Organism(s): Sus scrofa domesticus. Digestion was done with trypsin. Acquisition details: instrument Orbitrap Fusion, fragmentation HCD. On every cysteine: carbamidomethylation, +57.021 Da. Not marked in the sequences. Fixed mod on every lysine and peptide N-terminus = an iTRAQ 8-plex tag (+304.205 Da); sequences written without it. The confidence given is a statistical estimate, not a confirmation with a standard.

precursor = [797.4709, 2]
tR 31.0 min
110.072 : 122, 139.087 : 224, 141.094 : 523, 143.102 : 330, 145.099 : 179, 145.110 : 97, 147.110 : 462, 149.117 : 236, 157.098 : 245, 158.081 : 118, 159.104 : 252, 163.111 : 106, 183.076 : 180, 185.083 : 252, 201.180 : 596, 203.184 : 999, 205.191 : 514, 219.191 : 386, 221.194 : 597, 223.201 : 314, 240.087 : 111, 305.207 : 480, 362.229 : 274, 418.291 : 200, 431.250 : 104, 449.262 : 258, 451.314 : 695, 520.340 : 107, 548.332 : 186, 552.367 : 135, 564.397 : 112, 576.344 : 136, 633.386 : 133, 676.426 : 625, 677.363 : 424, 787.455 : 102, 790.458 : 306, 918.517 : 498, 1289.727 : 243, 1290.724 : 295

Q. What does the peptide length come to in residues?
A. Peptide length = 10 residues.

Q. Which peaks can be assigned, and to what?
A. 451.314 = y_1 +K, 676.426 = y_4 +PGA, 362.229 = b_1 +G, 449.262 = b_2 +S, 548.332 = b_3 +V, 790.458 = b_5 +EL, 918.517 = b_6 +Q, 787.455 = y_5-NH3, 431.250 = b_2-H2O, 520.340 = a_3

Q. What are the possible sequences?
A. GSVELQPGAK
Est. probability: 99%